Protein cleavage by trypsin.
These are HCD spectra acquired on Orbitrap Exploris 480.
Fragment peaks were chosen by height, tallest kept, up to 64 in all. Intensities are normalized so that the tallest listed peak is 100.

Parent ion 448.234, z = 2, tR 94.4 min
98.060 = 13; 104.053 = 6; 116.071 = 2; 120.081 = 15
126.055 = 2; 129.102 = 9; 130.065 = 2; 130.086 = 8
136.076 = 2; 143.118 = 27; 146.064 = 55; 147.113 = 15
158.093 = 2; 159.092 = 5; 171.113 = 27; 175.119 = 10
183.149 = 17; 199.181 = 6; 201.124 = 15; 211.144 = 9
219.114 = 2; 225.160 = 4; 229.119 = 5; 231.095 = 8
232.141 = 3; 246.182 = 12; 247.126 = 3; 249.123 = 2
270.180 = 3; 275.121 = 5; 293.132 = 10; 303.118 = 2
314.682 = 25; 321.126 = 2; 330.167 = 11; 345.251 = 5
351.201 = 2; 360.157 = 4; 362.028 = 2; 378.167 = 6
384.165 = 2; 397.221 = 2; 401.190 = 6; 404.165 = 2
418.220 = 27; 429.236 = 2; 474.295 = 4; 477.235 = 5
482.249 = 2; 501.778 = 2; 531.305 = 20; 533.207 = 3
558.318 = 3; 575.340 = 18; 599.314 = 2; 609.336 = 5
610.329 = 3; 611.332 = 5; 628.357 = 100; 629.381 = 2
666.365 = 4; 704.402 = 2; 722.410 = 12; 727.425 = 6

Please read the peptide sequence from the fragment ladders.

The precursor at m/z 448.234 with charge 2+ has a neutral mass of 894.453 Da.

y ions: C-terminus first, starting mass water plus a proton (19.018):
y1 147.113: +128.095 = K
y2 246.182: +99.069 = V
y3 345.251: +99.069 = V
y4 474.295: +129.044 = E
y5 575.340: +101.045 = T
y6 722.410: +147.070 = F
Subtract the last y ion from the whole peptide (MH+): 173.05 = M with the terminal +42.01

Calculated mass 894.452 Da; matched peptide [+42.0106]-MFTEVVK.

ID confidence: 85%
Annotated peaks:
104.053 immonium M
120.081 immonium F
129.102 y1-H2O
130.086 y1-NH3
146.064 a1
147.113 y1
246.182 y2
293.132 a2
303.118 b2-H2O
321.126 b2
330.167 int(TEV)
345.251 y3
360.157 int(FTE-H2O)
378.167 int(FTE)
404.165 b3-H2O
429.236 int(TEVV)
474.295 y4
477.235 int(FTEV)
533.207 b4-H2O
558.318 y5-NH3
575.340 y5
704.402 y6-H2O
722.410 y6